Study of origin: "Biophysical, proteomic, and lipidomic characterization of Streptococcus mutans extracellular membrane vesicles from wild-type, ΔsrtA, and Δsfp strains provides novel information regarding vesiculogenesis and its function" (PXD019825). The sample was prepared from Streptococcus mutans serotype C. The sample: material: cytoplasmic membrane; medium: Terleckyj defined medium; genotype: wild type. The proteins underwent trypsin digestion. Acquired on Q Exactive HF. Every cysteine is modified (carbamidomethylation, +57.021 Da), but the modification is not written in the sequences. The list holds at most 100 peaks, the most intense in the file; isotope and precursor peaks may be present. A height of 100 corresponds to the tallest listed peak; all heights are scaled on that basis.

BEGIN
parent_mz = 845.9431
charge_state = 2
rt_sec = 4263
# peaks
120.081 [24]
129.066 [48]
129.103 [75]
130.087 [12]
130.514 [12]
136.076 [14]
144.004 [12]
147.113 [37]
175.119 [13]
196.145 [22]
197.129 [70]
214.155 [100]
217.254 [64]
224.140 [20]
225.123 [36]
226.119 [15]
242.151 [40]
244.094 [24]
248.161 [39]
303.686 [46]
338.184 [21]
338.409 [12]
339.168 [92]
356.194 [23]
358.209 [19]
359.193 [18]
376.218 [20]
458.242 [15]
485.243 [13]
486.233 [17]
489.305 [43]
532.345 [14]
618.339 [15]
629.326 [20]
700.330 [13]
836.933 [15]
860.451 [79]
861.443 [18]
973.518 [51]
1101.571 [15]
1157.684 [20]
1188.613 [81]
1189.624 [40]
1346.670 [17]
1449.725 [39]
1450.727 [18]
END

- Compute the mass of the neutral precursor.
  Taking the proton mass 1.00728 off the m/z and then multiplying by 2 gives 1689.872 Da.

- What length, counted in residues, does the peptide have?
  Length: 14 residues.

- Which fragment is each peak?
  120.081 (imm F), 129.103 (y1-H2O), 130.087 (y1-NH3), 147.113 (y1), 214.155 (a2), 224.140 (b2-H2O), 225.123 (b2-NH3), 242.151 (b2), 248.161 (y2), 338.184 (b3-H2O), 339.168 (b3-NH3), 356.194 (b3), 358.209 (y3-H2O), 359.193 (y3-NH3), 376.218 (y3), 485.243 (b4-H2O), 486.233 (b4-NH3), 489.305 (y4), 618.339 (y5), 700.330 (b6-H2O), 836.933 (p-H2O++), 860.451 (y7), 973.518 (y8), 1101.571 (y9), 1188.613 (y10), 1189.624 (y10 M+1), 1449.725 (y12), 1450.727 (y12 M+1)

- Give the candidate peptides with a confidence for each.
  QINFSQLNQEIQTK [high]

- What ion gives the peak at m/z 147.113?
  m/z 147.113: y1, the last residue (K), charge 1+.